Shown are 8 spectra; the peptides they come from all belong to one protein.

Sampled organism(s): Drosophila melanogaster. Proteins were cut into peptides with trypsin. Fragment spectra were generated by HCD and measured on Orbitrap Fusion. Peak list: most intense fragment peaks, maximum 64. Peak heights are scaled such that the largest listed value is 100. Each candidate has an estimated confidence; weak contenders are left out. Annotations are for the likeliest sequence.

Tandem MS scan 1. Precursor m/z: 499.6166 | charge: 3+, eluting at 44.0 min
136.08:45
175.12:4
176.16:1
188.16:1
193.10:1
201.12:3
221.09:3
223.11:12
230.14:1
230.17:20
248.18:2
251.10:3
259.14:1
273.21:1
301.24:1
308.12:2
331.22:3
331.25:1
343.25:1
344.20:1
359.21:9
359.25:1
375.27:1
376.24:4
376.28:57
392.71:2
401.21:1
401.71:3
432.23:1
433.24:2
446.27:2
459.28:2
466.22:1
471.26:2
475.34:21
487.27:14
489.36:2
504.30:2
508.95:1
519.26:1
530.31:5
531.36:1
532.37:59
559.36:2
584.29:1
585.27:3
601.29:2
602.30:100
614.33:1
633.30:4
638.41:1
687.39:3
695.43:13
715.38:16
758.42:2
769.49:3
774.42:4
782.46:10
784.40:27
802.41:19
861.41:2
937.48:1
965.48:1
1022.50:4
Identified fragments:
136.08,Imm-Y
193.10,internal-YG-CO
201.12,internal-IS
221.09,internal-YG
223.11,internal-SY-CO
230.17,intact tag
251.10,internal-SY
308.12,internal-SYG
331.22,a1
359.21,b1
359.25,y1-NH3
376.28,y1
459.28,a2
475.34,y2
487.27,b2
532.37,y3
584.29,b3-H2O
585.27,b3-NH3
602.30,b3
687.39,a4
695.43,y4
715.38,b4
774.42,a5
782.46,y5
784.40,b5-H2O
802.41,b5
937.48,a6
965.48,b6
1022.50,b7
Best candidate: [TMT6plex]-EQDISYGVK[TMT6plex] (0.99)

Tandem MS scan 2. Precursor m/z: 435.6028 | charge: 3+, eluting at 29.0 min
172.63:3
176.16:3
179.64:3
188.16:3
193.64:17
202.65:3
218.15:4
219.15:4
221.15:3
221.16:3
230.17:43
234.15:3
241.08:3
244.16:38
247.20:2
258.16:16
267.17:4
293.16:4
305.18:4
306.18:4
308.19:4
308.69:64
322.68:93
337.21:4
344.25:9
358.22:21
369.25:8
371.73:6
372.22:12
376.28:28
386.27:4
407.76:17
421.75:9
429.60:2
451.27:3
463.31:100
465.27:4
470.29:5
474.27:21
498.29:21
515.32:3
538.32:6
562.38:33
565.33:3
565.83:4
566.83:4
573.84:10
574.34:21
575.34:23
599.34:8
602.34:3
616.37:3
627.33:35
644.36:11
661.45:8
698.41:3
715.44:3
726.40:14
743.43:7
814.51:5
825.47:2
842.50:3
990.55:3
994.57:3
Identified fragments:
193.64,b1(2+)
221.15,y4(3+)
230.17,intact tag
258.16,b2(2+)
322.68,b3(2+)
372.22,b4(2+)
376.28,y1
386.27,b1
421.75,b5(2+)
429.60,p-H2O(3+)
463.31,y2
465.27,b6(2+)
498.29,b2-NH3
515.32,b2
562.38,y3
616.37,a3
627.33,b3-NH3
644.36,b3
661.45,y4
715.44,a4
726.40,b4-NH3
743.43,b4
814.51,a5
825.47,b5-NH3
842.50,b5
Best candidate: [TMT6plex]-REEVVSK[TMT6plex] (0.99)

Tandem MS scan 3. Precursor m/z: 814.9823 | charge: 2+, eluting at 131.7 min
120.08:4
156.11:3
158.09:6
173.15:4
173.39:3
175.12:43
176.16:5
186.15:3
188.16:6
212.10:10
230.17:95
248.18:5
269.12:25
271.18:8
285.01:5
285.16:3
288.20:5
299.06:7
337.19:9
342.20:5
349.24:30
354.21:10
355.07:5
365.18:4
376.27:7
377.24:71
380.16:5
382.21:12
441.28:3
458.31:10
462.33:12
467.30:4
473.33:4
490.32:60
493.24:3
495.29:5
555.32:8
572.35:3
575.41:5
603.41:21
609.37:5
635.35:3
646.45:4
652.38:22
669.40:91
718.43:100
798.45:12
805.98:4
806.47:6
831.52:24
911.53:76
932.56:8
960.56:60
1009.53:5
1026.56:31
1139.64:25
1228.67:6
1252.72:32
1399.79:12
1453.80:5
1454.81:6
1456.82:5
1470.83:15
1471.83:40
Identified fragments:
120.08,Imm-F
158.09,y1-NH3
175.12,y1
212.10,internal-PN
230.17,intact tag
269.12,internal-PNG
271.18,y2-NH3
285.16,internal-NGL
288.20,y2
342.20,internal-LID
349.24,a1
377.24,b1
382.21,internal-PNGL
441.28,y4-NH3
458.31,y4
462.33,a2
490.32,b2
495.29,internal-PNGLL
555.32,y5-NH3
572.35,y5
575.41,a3
603.41,b3
652.38,y6-NH3
669.40,y6
718.43,b4
798.45,y7
805.98,p-H2O(2+)
806.47,p-NH3(2+)
831.52,b5
911.53,y8
932.56,a6
960.56,b6
1009.53,y9-NH3
1026.56,y9
1139.64,y10
1228.67,b9
1252.72,y11
Best candidate: [TMT6plex]-FLIDIEPNGLLR (0.99)

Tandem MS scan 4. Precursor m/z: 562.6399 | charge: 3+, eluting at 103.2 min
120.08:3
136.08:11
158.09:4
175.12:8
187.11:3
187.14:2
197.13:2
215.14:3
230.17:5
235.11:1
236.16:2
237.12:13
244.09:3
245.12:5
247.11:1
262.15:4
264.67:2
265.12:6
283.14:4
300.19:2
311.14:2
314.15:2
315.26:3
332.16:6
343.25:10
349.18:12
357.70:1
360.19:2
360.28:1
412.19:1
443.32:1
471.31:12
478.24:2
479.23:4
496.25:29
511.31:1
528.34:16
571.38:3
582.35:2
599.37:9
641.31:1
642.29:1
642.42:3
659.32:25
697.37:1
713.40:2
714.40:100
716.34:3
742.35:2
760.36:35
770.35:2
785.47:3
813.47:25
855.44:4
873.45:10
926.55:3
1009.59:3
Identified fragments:
120.08,Imm-F
136.08,Imm-Y
158.09,y1-NH3
175.12,y1
187.14,internal-LT-CO
197.13,internal-LT-H2O
215.14,internal-LT
230.17,intact tag
235.11,internal-FS
237.12,internal-TY-CO
244.09,internal-GAD
245.12,y2-NH3
247.11,internal-TY-H2O
262.15,y2
265.12,internal-TY
283.14,internal-YF-CO
311.14,internal-YF
315.26,a1
332.16,y3-NH3
343.25,b1
349.18,y3
412.19,internal-TYF
443.32,a2
471.31,b2
478.24,y4-H2O
479.23,y4-NH3
496.25,y4
511.31,b3-NH3
528.34,b3
571.38,a4
582.35,b4-NH3
599.37,b4
641.31,y5-H2O
642.29,y5-NH3
659.32,y5
697.37,b5-NH3
714.40,b5
742.35,y6-H2O
760.36,y6
785.47,a6
813.47,b6
855.44,y7-H2O
873.45,y7
926.55,b7
1009.59,b8-H2O
Best candidate: [TMT6plex]-LQGADVLTYFSSR (0.99)

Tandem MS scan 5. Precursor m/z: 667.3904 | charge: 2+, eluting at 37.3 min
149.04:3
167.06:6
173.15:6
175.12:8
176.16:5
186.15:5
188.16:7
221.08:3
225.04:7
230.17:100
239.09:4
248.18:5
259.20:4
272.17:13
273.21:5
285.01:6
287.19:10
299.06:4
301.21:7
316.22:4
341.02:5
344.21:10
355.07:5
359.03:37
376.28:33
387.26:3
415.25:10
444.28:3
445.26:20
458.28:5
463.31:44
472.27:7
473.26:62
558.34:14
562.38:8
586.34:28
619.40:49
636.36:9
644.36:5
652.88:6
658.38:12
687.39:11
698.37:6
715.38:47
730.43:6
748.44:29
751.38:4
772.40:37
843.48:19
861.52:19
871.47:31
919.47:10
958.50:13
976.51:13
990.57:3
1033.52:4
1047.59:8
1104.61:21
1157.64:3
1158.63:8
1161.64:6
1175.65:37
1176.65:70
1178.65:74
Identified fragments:
230.17,intact tag
259.20,a1
287.19,b1
316.22,a2
344.21,b2
376.28,y1
445.26,a3
463.31,y2
473.26,b3
558.34,a4
562.38,y3
586.34,b4
619.40,y4
658.38,p-H2O(2+)
687.39,a5
715.38,b5
730.43,y5-H2O
748.44,y5
772.40,b6
843.48,a7
861.52,y6
871.47,b7
958.50,b8
990.57,y7
1047.59,y8
Best candidate: [TMT6plex]-GGEIEGVSK[TMT6plex] (0.99)

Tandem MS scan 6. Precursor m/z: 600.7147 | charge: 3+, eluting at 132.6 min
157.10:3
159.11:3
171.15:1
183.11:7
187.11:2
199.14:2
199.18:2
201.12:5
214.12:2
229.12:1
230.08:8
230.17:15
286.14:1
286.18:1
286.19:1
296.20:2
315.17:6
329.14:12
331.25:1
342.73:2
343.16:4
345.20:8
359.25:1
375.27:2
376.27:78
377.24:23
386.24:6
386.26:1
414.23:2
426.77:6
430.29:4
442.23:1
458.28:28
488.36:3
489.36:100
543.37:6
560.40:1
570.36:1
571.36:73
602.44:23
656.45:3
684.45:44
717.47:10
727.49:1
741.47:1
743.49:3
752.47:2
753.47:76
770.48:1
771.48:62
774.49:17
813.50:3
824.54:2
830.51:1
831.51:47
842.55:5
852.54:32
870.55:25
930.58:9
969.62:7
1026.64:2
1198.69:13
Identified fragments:
157.10,internal-VG
159.11,internal-SV-CO
171.15,internal-VV-CO
183.11,internal-IS-H2O
187.11,internal-SV
199.14,internal-VV
201.12,internal-IS
214.12,internal-VGG
229.12,internal-DI
230.08,internal-GGD
230.17,intact tag
286.14,internal-GDI
286.18,internal-SVV
329.14,internal-VGGD
343.16,internal-GGDI
345.20,b1
359.25,y1-NH3
376.27,y1
430.29,a2
458.28,b2
489.36,y2
543.37,a3
571.36,b3
602.44,y3
656.45,a4
684.45,b4
717.47,y4
743.49,a5
753.47,b5-H2O
771.48,b5
774.49,y5
813.50,y6-H2O
831.51,y6
842.55,a6
852.54,b6-H2O
870.55,b6
930.58,y7
969.62,b7
1026.64,b8
1198.69,b10
Best candidate: [TMT6plex]-DLLISVVGGDIIK[TMT6plex] (0.99)

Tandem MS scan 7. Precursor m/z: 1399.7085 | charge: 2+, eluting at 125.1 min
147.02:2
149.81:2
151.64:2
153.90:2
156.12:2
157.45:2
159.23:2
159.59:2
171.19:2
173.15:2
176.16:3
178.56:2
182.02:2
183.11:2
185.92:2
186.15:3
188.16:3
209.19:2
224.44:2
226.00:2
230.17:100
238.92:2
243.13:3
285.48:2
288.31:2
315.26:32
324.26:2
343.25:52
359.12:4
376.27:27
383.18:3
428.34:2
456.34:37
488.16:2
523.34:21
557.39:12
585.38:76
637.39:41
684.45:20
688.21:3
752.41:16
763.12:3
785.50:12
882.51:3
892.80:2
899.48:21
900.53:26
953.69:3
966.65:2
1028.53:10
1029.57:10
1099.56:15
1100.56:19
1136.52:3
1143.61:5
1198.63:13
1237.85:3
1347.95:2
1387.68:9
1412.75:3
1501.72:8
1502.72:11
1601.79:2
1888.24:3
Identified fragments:
230.17,intact tag
243.13,internal-LE
315.26,a1
343.25,b1
359.12,internal-DEN
376.27,y1
428.34,a2
456.34,b2
488.16,internal-DENE
523.34,y2
557.39,a3
585.38,b3
637.39,y3
684.45,b4
752.41,y4
785.50,b5
882.51,b6-H2O
899.48,y5
900.53,b6
1028.53,y6
1029.57,b7
1099.56,y7
1100.56,y7 iso1
1143.61,b8
1198.63,y8
1387.68,b10
1501.72,b11
1502.72,b11 iso1
Best candidate: [TMT6plex]-ILEVTDENEDNVVAEFDNFK[TMT6plex] (0.99)

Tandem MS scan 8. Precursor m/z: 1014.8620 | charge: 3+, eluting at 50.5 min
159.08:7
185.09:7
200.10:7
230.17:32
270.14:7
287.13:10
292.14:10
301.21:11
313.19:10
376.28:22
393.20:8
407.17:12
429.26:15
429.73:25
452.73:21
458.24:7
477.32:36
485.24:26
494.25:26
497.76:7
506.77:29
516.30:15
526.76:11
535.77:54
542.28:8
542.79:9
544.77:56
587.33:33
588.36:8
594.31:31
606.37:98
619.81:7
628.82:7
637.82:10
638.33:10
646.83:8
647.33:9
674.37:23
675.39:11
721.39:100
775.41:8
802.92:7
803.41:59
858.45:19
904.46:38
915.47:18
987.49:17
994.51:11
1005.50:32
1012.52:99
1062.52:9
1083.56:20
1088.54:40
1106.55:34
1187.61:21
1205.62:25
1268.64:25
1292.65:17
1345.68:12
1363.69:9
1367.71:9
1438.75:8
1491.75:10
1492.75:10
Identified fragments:
159.08,internal-SA
200.10,internal-AQ
230.17,intact tag
287.13,internal-QSA
292.14,internal-PGH
301.21,b1
313.19,internal-AQL
376.28,y1
407.17,internal-PGHD
429.26,b2
429.73,y5(2+)
458.24,y6(2+)
477.32,y2
497.76,y7-H2O(2+)
506.77,y7(2+)
516.30,b3
542.28,y8(2+)
542.79,y8(2+) iso1
587.33,b4
588.36,y3-H2O
606.37,y3
674.37,b5
721.39,y4
775.41,a6
803.41,b6
858.45,y5
904.46,b7
915.47,y6
987.49,b8-H2O
994.51,y7-H2O
1005.50,b8
1012.52,y7
1083.56,y8
1088.54,b9-H2O
1106.55,b9
1187.61,b10-H2O
1205.62,b10
1268.64,y10
1292.65,b11
1345.68,b12-H2O
1363.69,b12
1367.71,y11
1438.75,y12
1491.75,b13
1492.75,b13 iso1
Best candidate: [TMT6plex]-AQSASETTTVSAQLAVGQAPGHDETK[TMT6plex] (0.99)

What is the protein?
Protein Obscurin (Obsc, A8DYP0).